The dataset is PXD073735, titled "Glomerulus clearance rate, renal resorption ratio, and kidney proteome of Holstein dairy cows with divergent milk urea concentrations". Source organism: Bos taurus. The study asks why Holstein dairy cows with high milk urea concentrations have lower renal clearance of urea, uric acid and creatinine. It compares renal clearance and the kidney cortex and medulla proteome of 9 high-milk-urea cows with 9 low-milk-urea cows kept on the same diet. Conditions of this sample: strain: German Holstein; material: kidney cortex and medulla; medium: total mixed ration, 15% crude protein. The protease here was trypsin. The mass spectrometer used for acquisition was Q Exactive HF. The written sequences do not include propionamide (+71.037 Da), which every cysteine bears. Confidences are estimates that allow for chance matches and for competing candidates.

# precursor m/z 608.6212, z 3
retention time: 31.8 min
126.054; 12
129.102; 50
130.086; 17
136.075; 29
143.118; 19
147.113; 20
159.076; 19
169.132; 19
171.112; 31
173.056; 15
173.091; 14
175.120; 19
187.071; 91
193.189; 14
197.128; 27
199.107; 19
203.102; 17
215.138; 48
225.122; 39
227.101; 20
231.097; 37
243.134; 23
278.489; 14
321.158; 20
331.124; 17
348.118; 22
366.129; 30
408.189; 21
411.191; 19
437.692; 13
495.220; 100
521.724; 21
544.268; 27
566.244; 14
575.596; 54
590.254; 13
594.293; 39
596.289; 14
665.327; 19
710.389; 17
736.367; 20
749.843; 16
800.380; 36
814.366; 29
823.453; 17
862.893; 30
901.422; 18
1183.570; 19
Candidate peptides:
1. VPESTKAEMDAAVSSCK - 0.99
PTMs: only the fixed ones
Calculated mass: 1822.8441 Da
Mass error: -1.3 ppm
Cleavages seen: 10 of 16
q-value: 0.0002
From protein: Methylmalonate-semialdehyde/malonate-semialdehyde dehydrogenase [acylating], mitochondrial (ALDH6A1, Q07536)
Protein's organism: Bos taurus
Neutral mass: 1822.842 Da
Identified fragments: 129.102 is y1-H2O+, 130.086 is y1-NH3+, 147.113 is y1+, 169.132 is a2+, 197.128 is b2+, 321.158 is y2+, 408.189 is y3+, 495.220 is y4+, 575.596 is y16+++, 594.293 is y5+, 665.327 is y6+, 736.367 is y7+, 749.843 is y14++, 814.366 is y15++, 862.893 is y16++